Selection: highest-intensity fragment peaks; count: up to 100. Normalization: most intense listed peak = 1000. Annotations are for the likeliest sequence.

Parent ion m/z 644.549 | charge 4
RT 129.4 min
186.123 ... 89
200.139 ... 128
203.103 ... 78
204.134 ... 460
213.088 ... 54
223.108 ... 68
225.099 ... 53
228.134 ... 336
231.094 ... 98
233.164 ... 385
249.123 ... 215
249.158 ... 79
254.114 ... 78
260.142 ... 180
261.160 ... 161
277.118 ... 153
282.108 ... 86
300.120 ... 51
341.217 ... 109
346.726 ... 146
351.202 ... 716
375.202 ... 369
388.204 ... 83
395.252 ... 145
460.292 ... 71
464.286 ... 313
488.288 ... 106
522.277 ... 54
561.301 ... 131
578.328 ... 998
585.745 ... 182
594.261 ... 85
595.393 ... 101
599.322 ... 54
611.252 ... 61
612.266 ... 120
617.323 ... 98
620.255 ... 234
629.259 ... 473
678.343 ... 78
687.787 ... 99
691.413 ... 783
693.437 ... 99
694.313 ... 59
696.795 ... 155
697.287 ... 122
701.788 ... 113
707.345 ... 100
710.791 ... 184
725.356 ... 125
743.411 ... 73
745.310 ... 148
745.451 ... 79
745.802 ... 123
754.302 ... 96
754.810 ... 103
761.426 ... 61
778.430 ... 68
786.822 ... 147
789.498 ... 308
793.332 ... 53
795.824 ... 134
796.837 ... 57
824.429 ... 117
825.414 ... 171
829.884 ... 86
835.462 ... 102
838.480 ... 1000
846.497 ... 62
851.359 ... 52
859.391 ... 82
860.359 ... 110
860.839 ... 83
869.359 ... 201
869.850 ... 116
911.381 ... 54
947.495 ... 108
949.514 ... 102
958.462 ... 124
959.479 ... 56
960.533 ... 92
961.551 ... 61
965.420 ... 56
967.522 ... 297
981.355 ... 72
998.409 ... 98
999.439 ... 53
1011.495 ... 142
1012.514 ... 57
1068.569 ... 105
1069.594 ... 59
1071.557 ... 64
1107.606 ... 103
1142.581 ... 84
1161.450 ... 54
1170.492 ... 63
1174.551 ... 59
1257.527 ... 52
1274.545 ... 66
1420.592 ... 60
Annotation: 186.123 = y2-H2O | 200.139 = int(IN-CO) | 204.134 = y2 | 225.099 = int(SH) | 228.134 = int(IN) | 233.164 = int(FI-CO) | 249.123 = int(EF-CO) | 260.142 = b2 | 261.160 = int(FI) | 277.118 = int(EF) | 341.217 = int(INL) | 351.202 = y3 | 375.202 = int(FIN) | 388.204 = b3 | 464.286 = y4 | 488.288 = int(FINL) | 561.301 = y5-NH3 | 578.328 = y5 | 585.745 = b10²⁺ | 620.255 = b11-H2O²⁺ | 629.259 = b11²⁺ | 691.413 = y6 | 701.788 = b12-H2O²⁺ | 710.791 = b12²⁺ | 754.302 = b13²⁺ | 754.810 = b13²⁺ M+1 | 795.824 = b14-H2O²⁺ | 838.480 = y7 | 860.839 = b15-NH3²⁺ | 869.359 = b15²⁺ | 949.514 = y8-H2O | 967.522 = y8 | 1068.569 = y9 | 1170.492 = b10
Best candidate: MKQEQSHEGDSYSTEFINLFGK (99%)
Modified residues: none
Formula: C112H167N29O39S
Calculated mass: 2574.1697 Da
Explained intensity: 61%
Bonds covered: 13 of 21
Taxon: Saccharomyces cerevisiae
Order not shown by the fragments: M1-K2, E4-D10, G21-K22

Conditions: Sample organism: Saccharomyces cerevisiae. The sample: material: whole cell lysate, affinity pulldown eluate; medium: YPD; time: mid-exponential phase. Digestion enzyme: trypsin. The spectra were recorded on Q Exactive.